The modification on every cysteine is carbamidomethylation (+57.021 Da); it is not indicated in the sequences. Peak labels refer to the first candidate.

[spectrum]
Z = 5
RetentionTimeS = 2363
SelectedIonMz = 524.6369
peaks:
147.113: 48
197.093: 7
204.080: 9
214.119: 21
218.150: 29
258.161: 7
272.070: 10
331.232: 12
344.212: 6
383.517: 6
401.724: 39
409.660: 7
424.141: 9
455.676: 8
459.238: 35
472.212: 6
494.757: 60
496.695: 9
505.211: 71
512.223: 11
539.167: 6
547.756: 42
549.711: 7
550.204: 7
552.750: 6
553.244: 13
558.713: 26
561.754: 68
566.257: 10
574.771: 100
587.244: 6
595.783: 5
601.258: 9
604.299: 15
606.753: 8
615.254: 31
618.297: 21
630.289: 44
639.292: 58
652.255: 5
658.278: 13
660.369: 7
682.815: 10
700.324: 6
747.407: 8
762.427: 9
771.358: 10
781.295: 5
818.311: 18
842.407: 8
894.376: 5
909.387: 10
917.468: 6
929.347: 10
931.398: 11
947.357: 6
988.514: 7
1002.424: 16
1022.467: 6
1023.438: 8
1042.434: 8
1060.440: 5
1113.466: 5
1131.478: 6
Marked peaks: y1 147.113 | b2-NH3 197.093 | b2 214.119 | y2 218.150 | y3 331.232 | y6 2+ 344.212 | y10 3+ 383.517 | y7 2+ 401.724 | y8 2+ 459.238 | int(DRAE) 472.212 | y9 2+ 494.757 | b9-H2O 2+ 549.711 | b9-NH3 2+ 550.204 | b9 2+ 558.713 | y10-NH3 2+ 566.257 | y10 2+ 574.771 | b10 2+ 615.254 | y11-H2O 2+ 630.289 | y11 2+ 639.292 | y8 917.468 | y9 988.514
Top candidate: VNKECCH(ox)GDLLECADDRAELAK
Posterior probability: 0.70
Competing matches: anything else [0.30]
Precursor neutral mass: 2618.148 Da

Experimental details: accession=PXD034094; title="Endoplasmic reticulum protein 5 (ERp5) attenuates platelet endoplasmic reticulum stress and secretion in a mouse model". The sample analysed here came from Mus musculus. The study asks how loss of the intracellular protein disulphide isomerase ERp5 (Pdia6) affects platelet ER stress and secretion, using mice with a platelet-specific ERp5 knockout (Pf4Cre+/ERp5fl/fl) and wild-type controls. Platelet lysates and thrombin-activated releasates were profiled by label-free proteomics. enzyme=trypsin. The mass spectrometer used was Q Exactive HF, with HCD as the fragmentation method.